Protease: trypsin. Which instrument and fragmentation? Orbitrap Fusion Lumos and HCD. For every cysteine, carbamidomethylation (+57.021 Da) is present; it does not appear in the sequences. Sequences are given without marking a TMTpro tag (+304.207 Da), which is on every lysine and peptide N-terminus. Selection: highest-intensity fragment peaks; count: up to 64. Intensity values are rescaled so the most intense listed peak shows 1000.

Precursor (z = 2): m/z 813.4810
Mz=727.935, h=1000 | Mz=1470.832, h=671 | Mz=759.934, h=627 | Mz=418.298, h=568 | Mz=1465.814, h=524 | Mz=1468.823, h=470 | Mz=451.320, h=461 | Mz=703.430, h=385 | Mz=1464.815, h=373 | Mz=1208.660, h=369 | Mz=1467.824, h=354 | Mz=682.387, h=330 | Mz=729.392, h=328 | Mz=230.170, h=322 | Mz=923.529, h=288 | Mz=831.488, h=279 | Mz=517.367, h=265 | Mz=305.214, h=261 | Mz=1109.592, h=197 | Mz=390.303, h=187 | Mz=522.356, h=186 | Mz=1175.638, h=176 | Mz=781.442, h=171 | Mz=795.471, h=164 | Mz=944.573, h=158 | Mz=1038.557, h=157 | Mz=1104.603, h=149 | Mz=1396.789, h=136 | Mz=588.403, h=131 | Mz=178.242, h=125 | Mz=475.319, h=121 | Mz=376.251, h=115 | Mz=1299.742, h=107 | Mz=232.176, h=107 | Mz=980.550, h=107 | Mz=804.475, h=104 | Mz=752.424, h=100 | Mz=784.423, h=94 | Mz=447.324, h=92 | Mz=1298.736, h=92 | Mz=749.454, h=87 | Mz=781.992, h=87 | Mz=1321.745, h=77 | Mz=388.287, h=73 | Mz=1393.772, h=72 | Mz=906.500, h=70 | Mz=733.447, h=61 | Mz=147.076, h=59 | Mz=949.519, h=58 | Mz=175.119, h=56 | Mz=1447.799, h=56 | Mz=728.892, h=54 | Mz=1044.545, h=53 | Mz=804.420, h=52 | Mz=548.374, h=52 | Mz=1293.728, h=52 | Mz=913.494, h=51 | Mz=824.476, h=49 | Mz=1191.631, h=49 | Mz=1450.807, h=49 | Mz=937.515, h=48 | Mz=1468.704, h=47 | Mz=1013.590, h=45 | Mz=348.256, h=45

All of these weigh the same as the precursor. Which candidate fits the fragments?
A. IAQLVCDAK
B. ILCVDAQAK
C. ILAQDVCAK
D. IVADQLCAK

D fits best.

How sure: 0.99
Peak labels:
  418.298 b1
  451.320 y1
  703.430 b4
  1208.660 y8
  682.387 y3
  923.529 y5
  831.488 b5
  517.367 b2
  305.214 whole tag
  1109.592 y7
  390.303 a1
  522.356 y2
  1175.638 b8
  795.471 y4
  944.573 b6
  1038.557 y6
  1104.603 b7
  588.403 b3
  804.475 p-H2O²⁺
  906.500 y5-NH3
  1191.631 y8-NH3